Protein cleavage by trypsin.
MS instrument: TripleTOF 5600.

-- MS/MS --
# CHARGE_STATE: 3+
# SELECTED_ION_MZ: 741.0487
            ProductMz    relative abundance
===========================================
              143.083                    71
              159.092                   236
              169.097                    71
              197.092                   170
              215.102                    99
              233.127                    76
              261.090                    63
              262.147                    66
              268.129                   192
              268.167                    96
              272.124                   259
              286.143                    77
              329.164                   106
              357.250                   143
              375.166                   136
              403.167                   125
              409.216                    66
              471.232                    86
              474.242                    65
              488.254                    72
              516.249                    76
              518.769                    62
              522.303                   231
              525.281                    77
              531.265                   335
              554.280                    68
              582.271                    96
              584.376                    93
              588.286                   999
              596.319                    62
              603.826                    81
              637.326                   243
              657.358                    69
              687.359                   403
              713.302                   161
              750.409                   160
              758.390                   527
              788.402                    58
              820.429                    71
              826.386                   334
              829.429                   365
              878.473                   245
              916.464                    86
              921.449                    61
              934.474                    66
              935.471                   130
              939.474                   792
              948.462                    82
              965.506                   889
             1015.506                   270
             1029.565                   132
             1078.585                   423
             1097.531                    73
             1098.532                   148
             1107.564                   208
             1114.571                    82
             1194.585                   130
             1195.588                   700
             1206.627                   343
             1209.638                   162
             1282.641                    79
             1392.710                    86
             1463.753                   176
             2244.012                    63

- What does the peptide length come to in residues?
  Number of residues: 23.

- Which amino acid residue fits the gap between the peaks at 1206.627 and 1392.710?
  Observed difference: 186.083. Matching residue: tryptophan (W). Residue mass: 186.079.

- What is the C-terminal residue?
  Arginine, written R.

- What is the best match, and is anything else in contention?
  SHTQQMLLPAVWAAVGGGGGGAR
Estimated confidence: 99%

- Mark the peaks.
  474.24 → y6
531.27 → y7
588.29 → y8
687.36 → y9
758.39 → y10
829.43 → y11
1015.51 → y12
1114.57 → y13
1282.64 → y15
820.43 → y18(2+)
582.27 → b5
713.30 → b6
826.39 → b7
939.47 → b8
518.77 → b9(2+)
1107.56 → b10
554.28 → b10(2+)
1206.63 → b11
603.83 → b11(2+)
1392.71 → b12
1463.75 → b13
1097.53 → y13-NH3
921.45 → b8-H2O
143.08 → int. AA
169.10 → int. PA
268.17 → int. PAV
329.16 → int. WAA
525.28 → int. PAVWA
596.32 → int. PAVWAA
159.09 → imm(W)

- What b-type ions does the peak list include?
  b5, b6, b7, b8, b9, b10, b11, b12 and b13.

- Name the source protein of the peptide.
  IQ domain-containing protein N (A0A8D0XMN2), residues 3891 to 3913; it is shared, with other genes numbering 11.